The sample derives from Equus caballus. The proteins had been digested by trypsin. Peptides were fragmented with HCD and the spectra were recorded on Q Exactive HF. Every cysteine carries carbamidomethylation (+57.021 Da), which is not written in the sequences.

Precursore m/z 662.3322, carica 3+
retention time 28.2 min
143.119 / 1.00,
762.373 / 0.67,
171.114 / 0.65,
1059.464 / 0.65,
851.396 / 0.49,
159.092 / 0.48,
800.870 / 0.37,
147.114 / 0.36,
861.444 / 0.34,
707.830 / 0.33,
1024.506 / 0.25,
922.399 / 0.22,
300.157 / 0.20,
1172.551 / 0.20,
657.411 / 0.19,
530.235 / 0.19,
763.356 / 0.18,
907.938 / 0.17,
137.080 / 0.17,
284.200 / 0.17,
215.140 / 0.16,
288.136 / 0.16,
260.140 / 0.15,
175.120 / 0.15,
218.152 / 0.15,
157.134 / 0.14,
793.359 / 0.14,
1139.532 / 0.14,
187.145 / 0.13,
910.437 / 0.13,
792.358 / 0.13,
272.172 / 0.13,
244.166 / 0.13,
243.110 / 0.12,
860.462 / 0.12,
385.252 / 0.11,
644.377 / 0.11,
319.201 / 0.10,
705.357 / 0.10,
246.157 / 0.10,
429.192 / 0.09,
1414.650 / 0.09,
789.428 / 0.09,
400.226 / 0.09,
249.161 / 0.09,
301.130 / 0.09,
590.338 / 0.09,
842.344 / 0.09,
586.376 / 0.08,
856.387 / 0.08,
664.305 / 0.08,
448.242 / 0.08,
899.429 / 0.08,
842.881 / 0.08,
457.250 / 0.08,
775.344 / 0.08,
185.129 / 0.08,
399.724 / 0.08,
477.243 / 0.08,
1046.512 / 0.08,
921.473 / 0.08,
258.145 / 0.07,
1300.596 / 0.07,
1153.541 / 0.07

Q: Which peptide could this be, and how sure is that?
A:
1. GLLTWNQIHEESEETAK | near certain, 99%

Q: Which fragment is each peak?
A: 143.12 a2; 147.11 y1; 159.09 immonium W; 171.11 b2; 187.15 internal-LT-CO; 215.14 internal-LT; 218.15 y2; 243.11 internal-NQ; 260.14 internal-TW-CO; 284.20 b3; 288.14 internal-TW; 301.13 internal-WN; 319.20 y3; 385.25 b4; 429.19 internal-WNQ; 448.24 y4; 530.24 y9^2; 707.83 y12^2; 775.34 y7-H2O; 792.36 y13-NH3^2; 793.36 y7; 800.87 y13^2; 842.88 y14-NH3^2; 851.40 y14^2; 899.43 y15-NH3^2; 907.94 y15^2; 922.40 y8; 1059.46 y9; 1172.55 y10; 1300.60 y11; 1414.65 y12

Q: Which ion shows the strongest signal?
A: The ion at m/z 143.119 is a2, corresponding to the first 2 residues (GL), charge 1+, minus CO.

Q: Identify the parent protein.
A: Solute carrier family 23 member 2 (LOC100067491, A0A3Q2ICW3), residues 612 to 628 (other genes whose proteins hold it: 1).